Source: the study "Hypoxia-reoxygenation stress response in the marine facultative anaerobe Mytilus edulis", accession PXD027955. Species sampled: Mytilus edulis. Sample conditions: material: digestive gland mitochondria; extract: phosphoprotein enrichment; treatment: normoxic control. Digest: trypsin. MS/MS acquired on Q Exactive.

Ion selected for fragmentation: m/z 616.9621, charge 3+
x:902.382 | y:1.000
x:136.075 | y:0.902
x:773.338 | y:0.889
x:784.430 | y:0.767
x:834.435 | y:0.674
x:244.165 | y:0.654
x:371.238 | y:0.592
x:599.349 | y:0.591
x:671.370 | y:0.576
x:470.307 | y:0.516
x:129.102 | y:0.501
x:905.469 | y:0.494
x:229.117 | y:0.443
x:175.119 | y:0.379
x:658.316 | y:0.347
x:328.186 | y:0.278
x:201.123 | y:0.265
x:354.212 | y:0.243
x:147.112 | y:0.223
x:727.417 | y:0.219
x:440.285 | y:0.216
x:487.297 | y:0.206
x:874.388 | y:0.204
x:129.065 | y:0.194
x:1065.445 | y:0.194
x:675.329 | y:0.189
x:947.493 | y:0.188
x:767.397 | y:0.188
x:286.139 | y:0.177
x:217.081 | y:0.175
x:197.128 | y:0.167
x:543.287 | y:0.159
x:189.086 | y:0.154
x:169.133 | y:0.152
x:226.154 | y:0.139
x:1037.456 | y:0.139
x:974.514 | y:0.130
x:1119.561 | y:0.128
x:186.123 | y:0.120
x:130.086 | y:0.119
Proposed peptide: GRESLDDEYGQEVPVR
Estimated probability: 99%
Formula: C77H121N23O30 | Monoisotopic mass: 1847.8650 Da | Protein's organism: Mytilus edulis
Annotated peaks: 175.12 y1 | 371.24 y3 | 186.12 y3^2+ | 470.31 y4 | 599.35 y5 | 784.43 y7 | 947.49 y8 | 543.29 b5 | 658.32 b6 | 773.34 b7 | 902.38 b8 | 1065.45 b9 | 354.21 y3-NH3 | 767.40 y7-NH3 | 874.39 a8 | 1037.46 a9 | 169.13 internal VP-CO | 189.09 internal ES-CO | 197.13 internal VP | 201.12 internal SL | 217.08 internal ES | 229.12 internal LD | 136.08 imm(Y)